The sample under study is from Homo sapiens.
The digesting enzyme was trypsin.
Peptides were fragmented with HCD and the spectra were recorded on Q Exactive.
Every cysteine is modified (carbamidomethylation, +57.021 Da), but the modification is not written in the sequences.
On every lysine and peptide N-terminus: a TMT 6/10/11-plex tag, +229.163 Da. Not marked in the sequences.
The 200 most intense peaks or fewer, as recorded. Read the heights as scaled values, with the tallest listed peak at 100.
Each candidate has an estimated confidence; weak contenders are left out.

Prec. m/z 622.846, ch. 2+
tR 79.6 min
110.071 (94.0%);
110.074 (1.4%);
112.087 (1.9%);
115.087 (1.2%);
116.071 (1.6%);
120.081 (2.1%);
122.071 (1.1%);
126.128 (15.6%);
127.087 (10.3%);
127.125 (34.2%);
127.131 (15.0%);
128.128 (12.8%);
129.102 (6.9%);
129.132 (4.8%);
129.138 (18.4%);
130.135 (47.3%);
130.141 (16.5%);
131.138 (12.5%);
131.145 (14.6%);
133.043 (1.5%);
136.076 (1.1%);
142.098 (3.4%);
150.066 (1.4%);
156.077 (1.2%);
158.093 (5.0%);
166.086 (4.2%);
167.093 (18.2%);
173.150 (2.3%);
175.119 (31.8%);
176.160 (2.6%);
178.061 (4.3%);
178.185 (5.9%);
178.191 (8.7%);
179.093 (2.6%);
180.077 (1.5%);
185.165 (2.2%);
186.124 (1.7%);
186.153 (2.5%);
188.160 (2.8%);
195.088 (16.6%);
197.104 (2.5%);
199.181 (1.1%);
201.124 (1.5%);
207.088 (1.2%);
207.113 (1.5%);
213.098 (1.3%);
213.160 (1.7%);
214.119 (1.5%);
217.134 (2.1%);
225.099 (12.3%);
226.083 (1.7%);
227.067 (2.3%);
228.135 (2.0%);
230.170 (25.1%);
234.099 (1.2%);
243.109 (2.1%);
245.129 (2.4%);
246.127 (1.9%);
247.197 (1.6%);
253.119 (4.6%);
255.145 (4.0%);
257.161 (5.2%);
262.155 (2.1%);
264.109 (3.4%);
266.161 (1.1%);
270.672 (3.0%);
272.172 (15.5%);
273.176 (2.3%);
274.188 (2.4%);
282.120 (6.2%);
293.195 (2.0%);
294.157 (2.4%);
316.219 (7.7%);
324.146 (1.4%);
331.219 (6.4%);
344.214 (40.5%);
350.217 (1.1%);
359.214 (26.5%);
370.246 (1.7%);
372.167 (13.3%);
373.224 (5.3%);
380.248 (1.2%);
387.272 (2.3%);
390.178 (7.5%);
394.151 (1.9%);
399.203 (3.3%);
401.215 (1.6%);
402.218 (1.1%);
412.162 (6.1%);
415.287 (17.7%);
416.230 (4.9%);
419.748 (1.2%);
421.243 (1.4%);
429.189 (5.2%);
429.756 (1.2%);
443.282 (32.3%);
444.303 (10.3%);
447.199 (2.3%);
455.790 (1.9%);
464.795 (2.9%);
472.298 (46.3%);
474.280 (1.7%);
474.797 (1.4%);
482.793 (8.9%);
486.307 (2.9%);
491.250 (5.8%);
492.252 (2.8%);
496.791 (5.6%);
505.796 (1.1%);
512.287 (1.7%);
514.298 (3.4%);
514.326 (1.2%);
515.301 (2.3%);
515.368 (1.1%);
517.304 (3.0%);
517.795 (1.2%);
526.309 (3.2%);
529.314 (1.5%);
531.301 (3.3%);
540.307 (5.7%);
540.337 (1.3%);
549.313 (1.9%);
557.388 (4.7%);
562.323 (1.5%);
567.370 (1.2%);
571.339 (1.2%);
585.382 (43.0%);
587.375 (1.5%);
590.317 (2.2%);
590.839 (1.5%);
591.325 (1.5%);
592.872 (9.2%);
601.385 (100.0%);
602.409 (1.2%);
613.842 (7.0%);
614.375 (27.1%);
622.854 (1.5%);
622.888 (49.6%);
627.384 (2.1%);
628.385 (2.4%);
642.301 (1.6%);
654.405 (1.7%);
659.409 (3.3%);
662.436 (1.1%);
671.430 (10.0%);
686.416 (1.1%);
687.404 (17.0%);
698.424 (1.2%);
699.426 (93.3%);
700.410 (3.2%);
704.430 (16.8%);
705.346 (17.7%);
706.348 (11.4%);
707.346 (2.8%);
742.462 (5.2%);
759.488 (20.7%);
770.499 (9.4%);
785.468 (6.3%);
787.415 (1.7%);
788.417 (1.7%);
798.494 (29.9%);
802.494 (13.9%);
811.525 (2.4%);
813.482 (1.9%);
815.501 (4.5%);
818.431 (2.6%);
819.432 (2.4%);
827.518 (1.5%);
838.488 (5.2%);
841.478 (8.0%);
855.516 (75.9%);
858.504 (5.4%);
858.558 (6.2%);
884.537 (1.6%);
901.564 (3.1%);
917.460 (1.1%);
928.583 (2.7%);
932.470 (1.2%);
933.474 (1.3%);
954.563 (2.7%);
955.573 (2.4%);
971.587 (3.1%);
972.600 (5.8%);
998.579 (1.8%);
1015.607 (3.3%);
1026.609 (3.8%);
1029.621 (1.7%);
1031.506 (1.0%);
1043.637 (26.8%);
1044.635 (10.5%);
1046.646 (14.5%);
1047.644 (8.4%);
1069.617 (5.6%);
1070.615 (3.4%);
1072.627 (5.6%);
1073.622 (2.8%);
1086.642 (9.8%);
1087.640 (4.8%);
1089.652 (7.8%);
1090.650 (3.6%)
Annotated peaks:
imm. H	110.07
imm. F	120.08
reporter	126.13
reporter	127.13
reporter	127.13
reporter	128.13
reporter	129.13
reporter	129.14
reporter	130.14
reporter	130.14
reporter	131.14
reporter	131.15
y1	166.09
internal GH-CO	167.09
internal NV-CO	186.12
internal GH	195.09
internal HS-CO	197.10
internal HS-H2O	207.09
internal NV	214.12
internal HS	225.10
internal IN	228.14
whole tag	230.17
y2	253.12
internal GHS-H2O	264.11
internal GHS	282.12
internal VGH	294.16
a1	331.22
b1	359.21
y3-H2O	372.17
y3	390.18
y4-H2O	429.19
a2	444.30
y4	447.20
b2	472.30
b7 2+	496.79
b8-H2O 2+	531.30
b8 2+	540.31
a3	557.39
b3-H2O	567.37
b3	585.38
parent-H2O 2+	613.84
y6-H2O	642.30
a4	671.43
b4	699.43
a5	770.50
b5	798.49
a6	827.52
b6-NH3	838.49
b6	855.52
Putative peptide: EIINVGHSF
Certainty: 99%
Modifications: only the fixed ones
Elemental formula: C54[13C]4H90N13[15N]O16
Intensity explained: 49%
Backbone bonds with an ion: 8 of 8
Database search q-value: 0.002
From protein: Carbonic anhydrase 1 (CA1, P00915)
Species: Homo sapiens
Termini: one end was not made by the enzyme
Residues whose order the peaks leave open: none